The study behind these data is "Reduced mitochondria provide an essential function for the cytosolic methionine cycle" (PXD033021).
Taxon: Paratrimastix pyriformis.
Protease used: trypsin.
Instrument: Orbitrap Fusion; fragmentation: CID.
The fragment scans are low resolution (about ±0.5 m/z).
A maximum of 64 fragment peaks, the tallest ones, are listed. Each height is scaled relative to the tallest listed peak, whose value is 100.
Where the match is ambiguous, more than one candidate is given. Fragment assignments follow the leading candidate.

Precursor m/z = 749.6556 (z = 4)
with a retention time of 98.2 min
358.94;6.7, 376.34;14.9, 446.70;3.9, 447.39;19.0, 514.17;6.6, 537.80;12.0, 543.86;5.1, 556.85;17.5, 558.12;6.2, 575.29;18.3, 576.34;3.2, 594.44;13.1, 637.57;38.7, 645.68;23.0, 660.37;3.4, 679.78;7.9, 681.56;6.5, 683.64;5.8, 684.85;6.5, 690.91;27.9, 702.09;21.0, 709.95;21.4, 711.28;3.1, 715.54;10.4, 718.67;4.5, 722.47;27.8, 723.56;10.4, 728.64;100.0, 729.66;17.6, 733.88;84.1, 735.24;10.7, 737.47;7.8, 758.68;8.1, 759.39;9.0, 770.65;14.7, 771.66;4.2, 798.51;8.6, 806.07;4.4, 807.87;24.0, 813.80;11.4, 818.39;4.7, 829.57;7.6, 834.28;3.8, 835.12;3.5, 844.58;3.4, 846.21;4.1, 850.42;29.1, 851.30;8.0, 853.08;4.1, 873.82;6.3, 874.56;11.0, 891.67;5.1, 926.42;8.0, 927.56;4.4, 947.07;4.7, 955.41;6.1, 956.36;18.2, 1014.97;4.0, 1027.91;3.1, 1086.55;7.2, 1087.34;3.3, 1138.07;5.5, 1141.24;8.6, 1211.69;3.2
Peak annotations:
mz,ion
376.34,y1 +K[TMT6plex]
447.39,y2 +A
575.29,y3 +Q
722.47,y4 +F
1086.55,y7 +C[Carbamidomethyl]GM[Oxidation]
543.86,y7++
358.94,b2++ +[TMT6plex]-K[TMT6plex]E
645.68,b7++
702.09,b8++ +I
770.65,b9++ +H
806.07,b10++ +A
537.80,b10+++
556.85,b11+++ +G
594.44,b12+++ +L
637.57,b13+++ +E
690.91,b14+++ +C[Carbamidomethyl]
709.95,b15+++ +G
807.87,b17+++ +M[Oxidation]F
874.56,b19+++ +QA
728.64,y17+++ or y11++
576.34,y3 isotope
723.56,y4 isotope
Interpretation: [TMT6plex]-K[TMT6plex]EPEIYAIHAGLEC[Carbamidomethyl]GM[Oxidation]FQAK[TMT6plex]
Confidence in the match: confident, 99%
PTMs: a TMT 6/10/11-plex tag on the N-terminus, a TMT 6/10/11-plex tag on K1, carbamidomethylation on C14, oxidation on M16 and a TMT 6/10/11-plex tag on K20
Molecular formula: C126[13C]12H218N29[15N]3O37S2
Calculated mass: 2994.5916 Da
Precursor mass error: +0.6 ppm
Backbone bonds with an ion: 14 of 19
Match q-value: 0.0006
Source protein: Aminoacyl-histidine dipeptidase (PAPYR_4967, A0ABQ8UIW2)
Protein positions: 435-454
Organism: Paratrimastix pyriformis
Observed mass: 2994.593 Da